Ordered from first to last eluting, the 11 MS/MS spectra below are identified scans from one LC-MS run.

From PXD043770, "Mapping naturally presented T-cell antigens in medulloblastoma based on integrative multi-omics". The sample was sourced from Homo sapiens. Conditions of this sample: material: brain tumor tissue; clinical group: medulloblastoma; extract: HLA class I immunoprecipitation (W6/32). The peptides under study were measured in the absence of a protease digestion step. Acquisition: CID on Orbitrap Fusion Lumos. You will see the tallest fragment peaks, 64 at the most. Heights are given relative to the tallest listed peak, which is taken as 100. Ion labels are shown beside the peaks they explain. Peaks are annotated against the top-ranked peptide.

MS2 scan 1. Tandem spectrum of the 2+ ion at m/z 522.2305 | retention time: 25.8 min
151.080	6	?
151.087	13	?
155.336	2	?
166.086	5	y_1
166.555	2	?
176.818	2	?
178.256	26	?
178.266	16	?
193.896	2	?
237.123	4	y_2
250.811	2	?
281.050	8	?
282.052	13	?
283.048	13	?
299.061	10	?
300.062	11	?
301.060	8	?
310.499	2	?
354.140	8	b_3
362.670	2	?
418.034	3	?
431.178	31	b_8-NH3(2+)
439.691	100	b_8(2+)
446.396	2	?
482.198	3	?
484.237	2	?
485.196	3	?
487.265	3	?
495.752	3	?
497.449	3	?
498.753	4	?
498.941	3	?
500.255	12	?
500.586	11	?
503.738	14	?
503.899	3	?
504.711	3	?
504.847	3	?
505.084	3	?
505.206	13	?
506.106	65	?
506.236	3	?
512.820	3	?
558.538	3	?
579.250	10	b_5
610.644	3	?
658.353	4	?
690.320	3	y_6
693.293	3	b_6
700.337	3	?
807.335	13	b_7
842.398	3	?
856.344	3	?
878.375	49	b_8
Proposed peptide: HESPQNNAF (0.99)
Calculated monoisotopic mass: 1042.4468 Da | Mass error: -0.4 ppm

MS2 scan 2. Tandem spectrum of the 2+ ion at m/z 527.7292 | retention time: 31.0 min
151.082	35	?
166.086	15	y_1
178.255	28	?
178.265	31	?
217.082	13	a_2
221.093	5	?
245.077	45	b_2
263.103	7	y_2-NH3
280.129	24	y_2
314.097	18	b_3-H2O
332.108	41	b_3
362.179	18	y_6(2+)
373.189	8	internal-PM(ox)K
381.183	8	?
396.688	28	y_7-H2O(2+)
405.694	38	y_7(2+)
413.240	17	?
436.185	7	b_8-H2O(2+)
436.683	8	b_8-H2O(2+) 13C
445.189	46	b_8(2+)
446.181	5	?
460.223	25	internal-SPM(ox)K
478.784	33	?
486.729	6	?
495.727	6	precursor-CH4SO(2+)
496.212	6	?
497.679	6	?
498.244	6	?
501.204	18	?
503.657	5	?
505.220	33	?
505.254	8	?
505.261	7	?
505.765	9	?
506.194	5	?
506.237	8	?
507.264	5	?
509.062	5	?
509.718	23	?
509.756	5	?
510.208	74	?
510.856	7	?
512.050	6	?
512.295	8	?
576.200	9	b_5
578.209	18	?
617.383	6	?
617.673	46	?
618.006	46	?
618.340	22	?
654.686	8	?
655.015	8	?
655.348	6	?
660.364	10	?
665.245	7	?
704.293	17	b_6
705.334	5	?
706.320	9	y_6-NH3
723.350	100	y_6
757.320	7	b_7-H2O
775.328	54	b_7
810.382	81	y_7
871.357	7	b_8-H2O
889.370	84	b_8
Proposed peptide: DESPM(ox)KANF (0.99)
Calculated monoisotopic mass: 1053.4437 Da | Mass error: +0.1 ppm

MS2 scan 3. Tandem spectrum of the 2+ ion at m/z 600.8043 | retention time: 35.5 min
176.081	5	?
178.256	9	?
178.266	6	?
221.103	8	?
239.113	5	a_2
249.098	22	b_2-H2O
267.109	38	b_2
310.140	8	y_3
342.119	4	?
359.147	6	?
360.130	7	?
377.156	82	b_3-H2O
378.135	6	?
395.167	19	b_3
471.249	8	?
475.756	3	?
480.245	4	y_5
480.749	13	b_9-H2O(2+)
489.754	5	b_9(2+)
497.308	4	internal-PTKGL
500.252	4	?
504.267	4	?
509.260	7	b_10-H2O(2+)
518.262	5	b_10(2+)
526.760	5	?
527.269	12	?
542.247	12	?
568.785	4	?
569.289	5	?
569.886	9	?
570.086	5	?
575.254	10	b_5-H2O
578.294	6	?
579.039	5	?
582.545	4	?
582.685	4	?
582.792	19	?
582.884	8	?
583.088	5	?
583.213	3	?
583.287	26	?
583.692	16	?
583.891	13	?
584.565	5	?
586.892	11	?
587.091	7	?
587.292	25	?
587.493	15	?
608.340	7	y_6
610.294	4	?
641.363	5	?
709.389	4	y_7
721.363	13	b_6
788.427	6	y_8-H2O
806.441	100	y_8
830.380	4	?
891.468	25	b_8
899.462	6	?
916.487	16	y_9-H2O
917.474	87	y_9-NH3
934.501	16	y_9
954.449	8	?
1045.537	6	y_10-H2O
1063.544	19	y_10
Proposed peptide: HEQPTKGLSGF (0.99)
Calculated monoisotopic mass: 1199.5935 Da | Mass error: +0.5 ppm

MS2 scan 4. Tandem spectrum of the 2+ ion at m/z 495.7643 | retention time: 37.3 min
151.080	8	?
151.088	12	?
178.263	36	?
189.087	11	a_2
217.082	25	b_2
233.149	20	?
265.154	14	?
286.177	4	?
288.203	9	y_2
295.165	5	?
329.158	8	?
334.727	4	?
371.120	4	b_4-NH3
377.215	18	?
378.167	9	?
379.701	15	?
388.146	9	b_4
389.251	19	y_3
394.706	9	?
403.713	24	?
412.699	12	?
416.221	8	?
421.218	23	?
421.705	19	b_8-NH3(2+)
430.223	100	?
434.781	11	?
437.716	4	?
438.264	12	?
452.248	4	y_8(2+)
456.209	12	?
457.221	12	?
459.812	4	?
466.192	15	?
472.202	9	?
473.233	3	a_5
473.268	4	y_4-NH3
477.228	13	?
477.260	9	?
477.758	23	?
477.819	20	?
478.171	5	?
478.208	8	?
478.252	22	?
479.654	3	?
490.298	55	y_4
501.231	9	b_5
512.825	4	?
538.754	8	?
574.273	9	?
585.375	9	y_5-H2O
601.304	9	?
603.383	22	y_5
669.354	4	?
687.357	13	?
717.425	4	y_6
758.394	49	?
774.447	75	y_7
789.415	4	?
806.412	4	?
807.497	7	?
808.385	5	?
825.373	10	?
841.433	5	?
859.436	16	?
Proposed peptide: SEGNITTRI (0.99)
Calculated monoisotopic mass: 989.5142 Da | Mass error: -0.1 ppm
Looks chimeric with: ALHDHLATI (2+), giving 233.149 y_2, 574.273 b_5, 669.354 y_6, 687.357 b_6, 758.394 b_7, 806.412 y_7

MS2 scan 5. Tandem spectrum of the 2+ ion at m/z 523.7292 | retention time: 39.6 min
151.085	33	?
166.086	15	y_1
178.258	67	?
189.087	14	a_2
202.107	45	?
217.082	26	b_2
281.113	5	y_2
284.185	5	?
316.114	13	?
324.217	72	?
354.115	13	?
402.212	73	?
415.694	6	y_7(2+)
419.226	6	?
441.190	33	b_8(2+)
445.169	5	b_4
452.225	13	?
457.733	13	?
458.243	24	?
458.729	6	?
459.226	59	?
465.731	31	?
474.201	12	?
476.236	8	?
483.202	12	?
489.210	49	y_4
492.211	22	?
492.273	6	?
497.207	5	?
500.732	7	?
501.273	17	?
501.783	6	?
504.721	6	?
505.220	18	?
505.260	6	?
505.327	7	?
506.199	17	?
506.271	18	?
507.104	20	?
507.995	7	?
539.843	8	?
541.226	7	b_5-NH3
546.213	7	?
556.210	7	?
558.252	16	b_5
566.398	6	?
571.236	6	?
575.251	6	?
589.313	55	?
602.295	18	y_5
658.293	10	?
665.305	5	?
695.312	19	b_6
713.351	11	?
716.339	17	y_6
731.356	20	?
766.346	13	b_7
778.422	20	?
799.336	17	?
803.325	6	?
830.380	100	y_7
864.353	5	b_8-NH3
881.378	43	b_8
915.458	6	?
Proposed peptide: SENNLHADF (0.99)
Calculated monoisotopic mass: 1045.4465 Da | Mass error: -2.5 ppm

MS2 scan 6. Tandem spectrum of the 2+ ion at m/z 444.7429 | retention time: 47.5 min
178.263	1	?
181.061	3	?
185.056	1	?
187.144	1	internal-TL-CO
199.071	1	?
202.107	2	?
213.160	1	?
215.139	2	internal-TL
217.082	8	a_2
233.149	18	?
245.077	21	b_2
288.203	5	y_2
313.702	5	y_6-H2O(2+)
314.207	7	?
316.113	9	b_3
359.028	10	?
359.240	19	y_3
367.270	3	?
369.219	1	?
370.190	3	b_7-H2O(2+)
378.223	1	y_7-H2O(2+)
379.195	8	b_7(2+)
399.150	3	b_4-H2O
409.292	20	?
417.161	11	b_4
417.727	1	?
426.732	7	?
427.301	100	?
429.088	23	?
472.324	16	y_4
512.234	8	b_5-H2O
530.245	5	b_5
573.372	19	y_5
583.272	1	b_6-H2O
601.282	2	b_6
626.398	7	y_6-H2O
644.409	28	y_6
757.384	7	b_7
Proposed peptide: DEATLARL (0.99)
Calculated monoisotopic mass: 887.4712 Da | Mass error: +0.0 ppm

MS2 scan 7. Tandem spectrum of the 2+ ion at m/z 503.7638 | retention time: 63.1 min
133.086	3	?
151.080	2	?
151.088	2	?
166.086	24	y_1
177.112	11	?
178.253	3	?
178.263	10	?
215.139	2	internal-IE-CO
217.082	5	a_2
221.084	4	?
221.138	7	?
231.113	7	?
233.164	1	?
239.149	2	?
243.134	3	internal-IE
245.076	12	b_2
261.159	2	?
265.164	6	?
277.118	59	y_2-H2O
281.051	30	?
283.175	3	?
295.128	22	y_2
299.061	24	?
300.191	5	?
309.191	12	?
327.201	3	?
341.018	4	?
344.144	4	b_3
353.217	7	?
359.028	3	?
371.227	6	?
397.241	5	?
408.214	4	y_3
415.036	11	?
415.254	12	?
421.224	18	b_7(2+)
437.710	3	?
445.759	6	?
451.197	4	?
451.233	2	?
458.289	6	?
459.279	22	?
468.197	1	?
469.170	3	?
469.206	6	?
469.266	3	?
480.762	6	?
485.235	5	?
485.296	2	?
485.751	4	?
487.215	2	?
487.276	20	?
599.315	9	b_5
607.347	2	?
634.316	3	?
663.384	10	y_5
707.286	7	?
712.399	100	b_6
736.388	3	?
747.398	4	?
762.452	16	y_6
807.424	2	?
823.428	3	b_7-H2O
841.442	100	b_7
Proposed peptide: DEVRVIEF (0.99)
Calculated monoisotopic mass: 1005.5131 Da | Mass error: -0.1 ppm

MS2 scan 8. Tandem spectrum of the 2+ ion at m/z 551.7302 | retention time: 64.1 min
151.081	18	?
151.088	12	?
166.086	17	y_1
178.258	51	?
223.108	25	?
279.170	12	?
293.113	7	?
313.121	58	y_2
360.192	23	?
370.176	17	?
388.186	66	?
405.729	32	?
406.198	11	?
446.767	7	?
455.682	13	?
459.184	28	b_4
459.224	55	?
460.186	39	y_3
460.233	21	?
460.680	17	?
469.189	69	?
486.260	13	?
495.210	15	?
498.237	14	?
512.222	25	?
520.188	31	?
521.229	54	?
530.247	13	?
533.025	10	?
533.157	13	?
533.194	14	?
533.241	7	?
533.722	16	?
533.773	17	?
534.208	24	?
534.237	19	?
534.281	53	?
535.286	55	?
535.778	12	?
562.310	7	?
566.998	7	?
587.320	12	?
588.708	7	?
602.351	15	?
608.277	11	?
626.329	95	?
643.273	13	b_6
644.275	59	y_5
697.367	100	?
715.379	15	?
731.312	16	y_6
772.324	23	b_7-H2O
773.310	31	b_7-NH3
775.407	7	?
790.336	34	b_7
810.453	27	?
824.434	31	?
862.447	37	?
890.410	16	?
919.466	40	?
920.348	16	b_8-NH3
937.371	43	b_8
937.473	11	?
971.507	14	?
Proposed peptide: QENSPSFM(ox)F (0.99)
Calculated monoisotopic mass: 1101.4437 Da | Mass error: +1.9 ppm
Looks chimeric with: EYIAKQFGF (2+), giving 223.108 y_2, 293.113 b_2, 370.176 y_3, 406.198 b_3, 498.237 y_4, 626.329 y_5, 697.367 y_6, 810.453 y_7, 937.473 b_8

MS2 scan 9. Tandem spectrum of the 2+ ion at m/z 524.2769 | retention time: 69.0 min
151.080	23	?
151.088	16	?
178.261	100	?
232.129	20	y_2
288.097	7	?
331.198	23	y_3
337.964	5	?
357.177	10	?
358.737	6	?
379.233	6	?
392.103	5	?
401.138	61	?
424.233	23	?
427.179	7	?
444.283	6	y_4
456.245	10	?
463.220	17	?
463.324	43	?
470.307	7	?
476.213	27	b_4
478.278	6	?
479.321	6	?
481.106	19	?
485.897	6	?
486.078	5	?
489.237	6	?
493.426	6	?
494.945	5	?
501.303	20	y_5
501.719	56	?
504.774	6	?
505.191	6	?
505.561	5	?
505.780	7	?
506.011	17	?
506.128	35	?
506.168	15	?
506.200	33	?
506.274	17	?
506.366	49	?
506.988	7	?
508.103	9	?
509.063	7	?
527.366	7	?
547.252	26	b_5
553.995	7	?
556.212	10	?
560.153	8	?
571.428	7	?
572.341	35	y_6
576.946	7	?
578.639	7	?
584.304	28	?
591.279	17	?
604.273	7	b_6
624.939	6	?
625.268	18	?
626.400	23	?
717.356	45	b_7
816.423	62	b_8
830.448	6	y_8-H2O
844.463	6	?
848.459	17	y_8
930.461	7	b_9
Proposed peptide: AQFEAGLVNV (0.99)
Calculated monoisotopic mass: 1046.5397 Da | Mass error: -0.4 ppm

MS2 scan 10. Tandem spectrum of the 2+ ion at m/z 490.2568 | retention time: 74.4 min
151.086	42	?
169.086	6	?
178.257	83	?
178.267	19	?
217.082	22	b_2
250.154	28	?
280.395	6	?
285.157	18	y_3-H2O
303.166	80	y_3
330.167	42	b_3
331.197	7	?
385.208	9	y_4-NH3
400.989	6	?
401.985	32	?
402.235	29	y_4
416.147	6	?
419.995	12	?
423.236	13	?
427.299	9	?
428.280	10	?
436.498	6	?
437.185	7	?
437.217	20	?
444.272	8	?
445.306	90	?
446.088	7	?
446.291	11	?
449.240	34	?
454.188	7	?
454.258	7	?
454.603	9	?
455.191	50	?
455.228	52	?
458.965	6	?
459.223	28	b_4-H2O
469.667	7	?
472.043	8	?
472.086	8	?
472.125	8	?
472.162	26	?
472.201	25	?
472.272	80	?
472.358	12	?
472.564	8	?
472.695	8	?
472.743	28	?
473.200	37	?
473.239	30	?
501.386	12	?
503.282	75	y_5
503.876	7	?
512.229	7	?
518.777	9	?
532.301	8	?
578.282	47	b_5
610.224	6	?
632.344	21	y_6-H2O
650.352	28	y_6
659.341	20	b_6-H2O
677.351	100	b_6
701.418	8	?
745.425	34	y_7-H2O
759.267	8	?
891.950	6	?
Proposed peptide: SEIFTVNGI (0.99)
Calculated monoisotopic mass: 978.5022 Da | Mass error: -3.2 ppm

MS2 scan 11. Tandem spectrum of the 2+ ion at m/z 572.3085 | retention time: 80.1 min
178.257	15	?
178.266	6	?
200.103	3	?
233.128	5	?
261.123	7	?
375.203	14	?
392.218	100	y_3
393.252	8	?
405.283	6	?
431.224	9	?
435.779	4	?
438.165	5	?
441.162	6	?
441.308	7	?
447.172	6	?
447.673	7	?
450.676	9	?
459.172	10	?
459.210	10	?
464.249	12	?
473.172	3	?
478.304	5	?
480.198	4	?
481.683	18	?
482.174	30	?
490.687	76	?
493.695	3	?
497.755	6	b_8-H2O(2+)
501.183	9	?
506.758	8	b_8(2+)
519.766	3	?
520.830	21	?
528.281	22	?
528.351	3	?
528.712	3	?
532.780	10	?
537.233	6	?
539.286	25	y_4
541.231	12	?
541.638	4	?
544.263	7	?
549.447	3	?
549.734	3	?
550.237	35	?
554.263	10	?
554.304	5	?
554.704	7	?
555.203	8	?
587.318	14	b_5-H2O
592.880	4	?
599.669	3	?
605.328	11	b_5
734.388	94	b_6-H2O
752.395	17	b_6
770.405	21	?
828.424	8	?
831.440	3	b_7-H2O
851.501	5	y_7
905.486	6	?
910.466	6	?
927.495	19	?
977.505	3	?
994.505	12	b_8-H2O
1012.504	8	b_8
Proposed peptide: EYKIAFPYL (0.99)
Calculated monoisotopic mass: 1142.6012 Da | Mass error: +1.1 ppm